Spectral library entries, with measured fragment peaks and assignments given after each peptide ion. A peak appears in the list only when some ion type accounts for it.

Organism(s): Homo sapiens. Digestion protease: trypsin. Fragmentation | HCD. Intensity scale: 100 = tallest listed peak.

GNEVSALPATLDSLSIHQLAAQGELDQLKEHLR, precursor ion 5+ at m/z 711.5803
244.0927 15 internal NE
251.1503 7 internal IH
252.1336 30 internal PAT-H2O
270.1445 27 internal PAT
272.1597 9 internal SAL
284.0869 33 b_3-NH3
288.2027 8 y_2
301.1143 67 b_3
330.1657 15 internal TLD
383.1536 20 b_4-NH3
383.2288 7 internal LPAT
400.1822 8 b_4
425.2622 29 y_3
453.7599 17 y_7-NH3²⁺
498.2551 35 internal PATLD
541.2261 15 b_6-NH3
554.3082 37 y_4
558.2530 24 b_6
576.3281 7 y_9²⁺
653.3244 25 b_7-H2O
654.3080 36 b_7-NH3
662.6889 17 y_17³⁺
669.3686 26 y_11²⁺
671.3290 27 b_7
682.4003 35 y_5
724.8804 15 y_12-NH3²⁺
729.3919 20 y_19³⁺
767.0855 8 y_20³⁺
768.9039 28 y_13²⁺
769.4052 31 y_13²⁺ 13C
795.4866 14 y_6
796.1007 40 y_21³⁺
796.4306 64 y_21³⁺ 13C
804.4300 31 y_14²⁺
834.4406 100 y_22³⁺
860.9666 37 y_15²⁺
872.1338 30 y_23³⁺
905.8200 51 y_24³⁺
915.9943 8 y_16-H2O²⁺
916.4792 17 y_16-NH3²⁺
916.9840 23 y_16-NH3²⁺ 13C
923.5451 31 y_7
924.9848 26 y_16²⁺
929.4926 24 y_25³⁺
940.4772 8 b_10
961.8527 76 y_26³⁺
993.5259 49 y_17²⁺
1038.5597 20 y_8
1039.5669 24 y_8 13C
1050.0609 9 y_18²⁺
1093.5865 28 y_19²⁺
1151.6357 20 y_9
1193.6365 16 y_21²⁺
1251.1610 8 y_22²⁺
1337.7131 17 y_11
Confidence in the match: near certain

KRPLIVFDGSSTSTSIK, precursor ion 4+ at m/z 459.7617
120.0812 100 imm F
129.1027 31 y_1-H2O
130.0864 17 y_1-NH3
147.1133 23 y_1
171.0761 12 internal ST-H2O
173.1287 5 internal SI-CO
183.1497 11 internal PL-CO
189.0870 12 internal ST
201.1234 3 internal SI
211.1438 17 internal PL
235.1077 5 internal FD-CO
258.1074 11 internal SST-H2O
260.1971 4 y_2
263.1027 6 internal FD
268.1770 18 b_2-NH3
276.1172 3 internal SST
285.2010 5 b_2
324.2274 5 internal PLI
345.7357 3 b_6-NH3²⁺
347.2289 15 y_3
354.2500 4 b_6²⁺
427.7840 6 b_7²⁺
448.2747 11 y_4
467.3461 5 a_4
478.3127 18 b_4-NH3
485.2979 4 b_8²⁺
495.3397 12 b_4
535.3080 31 y_5
548.3192 42 b_10-H2O²⁺
580.4289 12 a_5
591.3996 6 b_5-NH3
608.4241 26 b_5
636.3560 12 y_6
679.4971 4 a_6
690.4685 4 b_6-NH3
707.4875 15 b_6
723.3874 13 y_7
Confidence in the match: near certain

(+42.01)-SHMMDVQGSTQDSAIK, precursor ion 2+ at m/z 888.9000
110.0721 7 imm H
129.1030 9 y_1-H2O
230.1161 9 internal TQ
249.1006 21 b_2-H2O
260.1990 10 y_2
267.1103 100 b_2
380.1426 16 b_3-H2O
398.1517 84 b_3
418.2711 39 y_4
626.2100 52 b_5-H2O
644.2200 20 b_5
743.2913 36 b_6
879.9030 56 prec-H2O²⁺
906.4619 63 y_9
1017.4947 19 y_10-NH3
1034.5199 38 y_10
1133.5759 44 y_11
1248.6119 56 y_12
1379.6593 51 y_13
1510.6985 48 y_14
Confidence in the match: very likely

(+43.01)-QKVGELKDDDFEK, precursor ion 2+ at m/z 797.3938
120.0813 6 imm F
129.1021 26 y_1-H2O
130.0861 13 y_1-NH3
147.1124 28 y_1
157.0974 3 internal VG
187.0708 3 internal GE
258.1438 12 y_2-H2O
276.1546 15 y_2
282.1550 6 b_2-H2O
283.1385 33 b_2-NH3
286.1384 7 internal VGE
300.1659 23 b_2
381.2231 3 b_3-H2O
382.2061 19 b_3-NH3
399.2310 9 b_3
423.2218 22 y_3
439.2290 5 b_4-NH3
538.2465 18 y_4
598.2747 8 y_10²⁺
647.8110 11 y_11²⁺
653.2746 17 y_5
703.3370 2 y_12-NH3²⁺
711.8541 6 y_12²⁺
724.3405 3 b_12²⁺
750.2912 6 y_6-H2O
788.3839 50 prec-H2O²⁺
788.8787 100 prec-NH3²⁺
896.3961 18 y_7
1009.4798 27 y_8
1039.5034 2 b_9-NH3
1138.5151 7 y_9
1154.5347 7 b_10-NH3
1177.5393 3 y_10-H2O
1195.5441 46 y_10
1276.6072 3 y_11-H2O
1294.6129 44 y_11
Confidence in the match: near certain